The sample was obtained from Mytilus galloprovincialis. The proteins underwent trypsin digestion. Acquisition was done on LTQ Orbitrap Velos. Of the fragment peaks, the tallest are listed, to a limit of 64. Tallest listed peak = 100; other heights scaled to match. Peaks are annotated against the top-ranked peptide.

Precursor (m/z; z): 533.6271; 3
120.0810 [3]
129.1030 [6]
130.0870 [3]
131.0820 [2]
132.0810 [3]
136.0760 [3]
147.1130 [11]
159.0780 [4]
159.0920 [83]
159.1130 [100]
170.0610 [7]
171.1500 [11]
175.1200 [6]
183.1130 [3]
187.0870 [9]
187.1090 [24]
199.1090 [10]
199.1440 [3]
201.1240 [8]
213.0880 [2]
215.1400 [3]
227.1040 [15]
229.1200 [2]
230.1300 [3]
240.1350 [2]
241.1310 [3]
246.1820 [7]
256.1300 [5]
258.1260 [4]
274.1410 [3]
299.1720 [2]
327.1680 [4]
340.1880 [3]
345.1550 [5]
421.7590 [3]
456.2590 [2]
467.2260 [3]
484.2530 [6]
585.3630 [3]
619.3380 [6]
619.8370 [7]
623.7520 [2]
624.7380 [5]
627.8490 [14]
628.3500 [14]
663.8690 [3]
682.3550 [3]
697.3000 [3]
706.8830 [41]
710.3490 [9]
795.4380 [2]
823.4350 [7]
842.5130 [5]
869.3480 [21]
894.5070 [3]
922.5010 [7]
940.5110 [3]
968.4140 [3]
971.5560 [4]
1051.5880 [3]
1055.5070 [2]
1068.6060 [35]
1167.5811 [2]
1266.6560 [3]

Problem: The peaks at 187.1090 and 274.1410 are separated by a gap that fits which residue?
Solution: Here the gap is 87.0320, a match for serine (S) with its residue mass of 87.0320.

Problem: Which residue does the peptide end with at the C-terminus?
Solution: Lysine (K)

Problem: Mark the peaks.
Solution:
147.11: y1
246.18: y2
585.36: y5
842.51: y7
421.76: y7^2
971.56: y8
1068.61: y9
627.85: y10^2
706.88: y12^2
187.11: b2
274.14: b3
129.10: y1-H2O
130.09: y1-NH3
1051.59: y9-NH3
619.34: y10-NH3^2
256.13: b3-H2O
327.17: b4-H2O
159.11: a2
131.08: internal SA-CO
159.08: internal SA
199.11: internal PE-CO
227.10: internal PE
230.13: internal AW-CO
258.13: internal AW
340.19: internal PEI
345.16: internal SAW
484.25: internal PETR
710.35: internal PETRPE
159.09: imm W
619.84: y10-NH3^2 13C
628.35: y10^2 13C

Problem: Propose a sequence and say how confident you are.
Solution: SVSAWPETRPEIVK, probability 0.99

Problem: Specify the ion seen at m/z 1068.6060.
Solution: It is y9 at m/z 1068.6060: the last 9 residues (PETRPEIVK), charge 1+.

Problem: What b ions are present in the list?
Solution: b2 and b3.

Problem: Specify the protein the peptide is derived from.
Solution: Cytosolic nonspecific dipeptidase (MGAL_10B086191, A0A8B6FDT4), residues 83 to 96.

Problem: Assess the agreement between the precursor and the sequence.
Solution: Expected m/z 533.6227; deviation +8.2 ppm.